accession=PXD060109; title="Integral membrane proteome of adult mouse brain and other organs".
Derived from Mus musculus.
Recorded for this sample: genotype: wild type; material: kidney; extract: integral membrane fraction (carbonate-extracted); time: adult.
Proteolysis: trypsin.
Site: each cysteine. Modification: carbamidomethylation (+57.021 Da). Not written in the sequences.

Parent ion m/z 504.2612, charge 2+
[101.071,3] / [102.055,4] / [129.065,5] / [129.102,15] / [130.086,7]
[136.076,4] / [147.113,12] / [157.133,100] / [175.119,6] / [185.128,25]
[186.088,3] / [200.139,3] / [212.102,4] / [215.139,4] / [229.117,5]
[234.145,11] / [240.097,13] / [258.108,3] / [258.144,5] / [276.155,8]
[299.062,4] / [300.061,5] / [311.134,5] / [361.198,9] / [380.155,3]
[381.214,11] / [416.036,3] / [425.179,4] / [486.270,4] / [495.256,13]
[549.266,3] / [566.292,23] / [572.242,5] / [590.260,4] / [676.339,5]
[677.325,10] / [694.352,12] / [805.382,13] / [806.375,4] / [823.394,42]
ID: AIEQANFSK [almost certain, 99%]
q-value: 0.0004
Neutral mass: 1006.508 Da
Peak identities:
157.133,a2
823.394,y7
185.128,b2
566.292,y5
129.102,y1-18
805.382,y7-18
495.256,y4
240.097,internal EQ-18
694.352,y6
147.113,y1
381.214,y3
234.145,y2
677.325,y6-17
130.086,y1-17
676.339,y6-18
102.055,immonium E
806.375,y7-17
258.108,internal EQ
549.266,y5-17
101.071,immonium Q
186.088,internal AN